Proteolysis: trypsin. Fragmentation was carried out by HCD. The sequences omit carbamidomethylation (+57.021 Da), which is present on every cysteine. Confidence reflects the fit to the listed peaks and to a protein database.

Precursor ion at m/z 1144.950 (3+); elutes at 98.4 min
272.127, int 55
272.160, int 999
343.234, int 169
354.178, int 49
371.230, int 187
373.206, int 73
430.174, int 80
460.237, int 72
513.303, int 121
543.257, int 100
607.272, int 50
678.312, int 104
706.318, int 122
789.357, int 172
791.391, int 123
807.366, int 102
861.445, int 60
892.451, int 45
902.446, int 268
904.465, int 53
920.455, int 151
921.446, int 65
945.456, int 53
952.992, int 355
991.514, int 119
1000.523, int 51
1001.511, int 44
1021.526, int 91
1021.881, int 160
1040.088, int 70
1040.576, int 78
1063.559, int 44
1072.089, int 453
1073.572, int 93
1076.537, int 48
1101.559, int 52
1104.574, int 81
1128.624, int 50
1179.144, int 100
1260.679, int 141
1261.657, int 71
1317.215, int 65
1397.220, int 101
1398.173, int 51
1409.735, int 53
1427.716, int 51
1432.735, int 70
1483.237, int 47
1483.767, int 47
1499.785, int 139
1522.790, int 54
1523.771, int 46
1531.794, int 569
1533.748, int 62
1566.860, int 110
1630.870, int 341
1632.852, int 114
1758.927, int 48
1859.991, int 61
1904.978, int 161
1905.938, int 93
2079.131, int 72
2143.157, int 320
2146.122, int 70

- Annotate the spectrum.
  373.206: y3
460.237: y4
607.272: y5
678.312: y6
791.391: y7
904.465: y8
991.514: y9
1104.574: y10
1630.870: y15
1758.927: y16
1859.991: y17
2143.157: y20
1072.089: y20^2
1128.624: y21^2
1179.144: y22^2
1260.679: y23^2
1317.215: y24^2
1397.220: y25^2
1432.735: y26^2
1531.794: y28^2
272.160: b3
371.230: b4
1076.537: b10
1566.860: y15-64
1040.088: y20-64^2
1063.559: y20-17^2
1522.790: y28-18^2
343.234: a4
430.174: internal PTAC
513.303: internal PSVTK
543.257: internal PTACL
706.318: internal PTACLY

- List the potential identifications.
  1. TGLVPTACLYTIPSVTKPSTQLLSLLAM(+15.99)SPEK (firm, 99%)

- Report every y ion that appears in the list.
  y3, y4, y5, y6, y7, y8, y9, y10, y15, y16, y17, y20, y21, y22, y23, y24, y25, y26 and y28.

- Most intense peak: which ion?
  That peak, m/z 272.160, is b3: the first 3 residues (TGL), charge 1+.

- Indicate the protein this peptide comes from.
  Unconventional myosin-VIIb (Myo7b, Q99MZ6), residues 1551 to 1582.